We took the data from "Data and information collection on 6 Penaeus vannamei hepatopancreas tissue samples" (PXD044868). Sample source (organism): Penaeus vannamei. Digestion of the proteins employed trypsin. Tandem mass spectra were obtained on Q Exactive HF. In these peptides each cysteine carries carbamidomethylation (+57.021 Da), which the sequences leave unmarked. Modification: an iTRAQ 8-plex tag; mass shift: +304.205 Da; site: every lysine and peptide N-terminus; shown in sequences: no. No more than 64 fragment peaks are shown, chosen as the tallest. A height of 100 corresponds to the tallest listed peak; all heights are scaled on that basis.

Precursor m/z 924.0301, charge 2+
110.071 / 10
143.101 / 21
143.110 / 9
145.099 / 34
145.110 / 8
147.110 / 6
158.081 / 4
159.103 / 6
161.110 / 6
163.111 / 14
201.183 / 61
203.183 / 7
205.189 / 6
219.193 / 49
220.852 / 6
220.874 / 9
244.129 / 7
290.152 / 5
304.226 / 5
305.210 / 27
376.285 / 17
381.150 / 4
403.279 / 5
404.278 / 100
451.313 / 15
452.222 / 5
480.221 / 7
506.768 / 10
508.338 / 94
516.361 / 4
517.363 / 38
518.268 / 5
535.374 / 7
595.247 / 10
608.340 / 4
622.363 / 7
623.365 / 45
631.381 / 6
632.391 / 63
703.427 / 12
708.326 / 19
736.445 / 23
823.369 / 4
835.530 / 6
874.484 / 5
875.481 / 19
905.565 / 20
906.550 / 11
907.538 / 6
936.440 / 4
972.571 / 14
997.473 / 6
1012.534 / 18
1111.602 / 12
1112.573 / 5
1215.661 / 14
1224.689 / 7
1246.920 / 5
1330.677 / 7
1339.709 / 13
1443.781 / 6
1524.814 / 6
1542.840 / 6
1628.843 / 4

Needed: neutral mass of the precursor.
1846.046 Da, which is the difference m/z − 1.00728 multiplied by 2.

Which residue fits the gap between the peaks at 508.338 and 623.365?
Gap of 115.027 observed, consistent with residue mass 115.027 for asparagine (N) with deamidation.

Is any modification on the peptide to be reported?
Yes. Modification list: deamidation on N3 and deamidation on N10.

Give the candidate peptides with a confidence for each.
VIN(deam)AGDHVIN(deam)GK (0.99)

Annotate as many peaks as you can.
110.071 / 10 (immonium H)
143.101 / 21 (n/a)
143.110 / 9 (n/a)
145.099 / 34 (n/a)
145.110 / 8 (n/a)
147.110 / 6 (n/a)
158.081 / 4 (n/a)
159.103 / 6 (n/a)
161.110 / 6 (n/a)
163.111 / 14 (n/a)
201.183 / 61 (n/a)
203.183 / 7 (n/a)
205.189 / 6 (n/a)
219.193 / 49 (n/a)
220.852 / 6 (n/a)
220.874 / 9 (n/a)
244.129 / 7 (n/a)
290.152 / 5 (n/a)
304.226 / 5 (n/a)
305.210 / 27 (tag ion)
376.285 / 17 (a1)
381.150 / 4 (internal AGDH)
403.279 / 5 (n/a)
404.278 / 100 (b1)
451.313 / 15 (y1)
452.222 / 5 (n/a)
480.221 / 7 (n/a)
506.768 / 10 (b7^2)
508.338 / 94 (y2)
516.361 / 4 (n/a)
517.363 / 38 (b2)
518.268 / 5 (n/a)
535.374 / 7 (n/a)
595.247 / 10 (n/a)
608.340 / 4 (y9^2)
622.363 / 7 (n/a)
623.365 / 45 (y3)
631.381 / 6 (n/a)
632.391 / 63 (b3)
703.427 / 12 (b4)
708.326 / 19 (n/a)
736.445 / 23 (y4)
823.369 / 4 (n/a)
835.530 / 6 (y5)
874.484 / 5 (n/a)
875.481 / 19 (b6)
905.565 / 20 (n/a)
906.550 / 11 (n/a)
907.538 / 6 (n/a)
936.440 / 4 (n/a)
972.571 / 14 (y6)
997.473 / 6 (n/a)
1012.534 / 18 (b7)
1111.602 / 12 (b8)
1112.573 / 5 (n/a)
1215.661 / 14 (y9)
1224.689 / 7 (b9)
1246.920 / 5 (n/a)
1330.677 / 7 (y10)
1339.709 / 13 (b10)
1443.781 / 6 (y11)
1524.814 / 6 (n/a)
1542.840 / 6 (n/a)
1628.843 / 4 (n/a)

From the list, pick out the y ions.
y1, y2, y3, y4, y5, y6, y9, y10 and y11.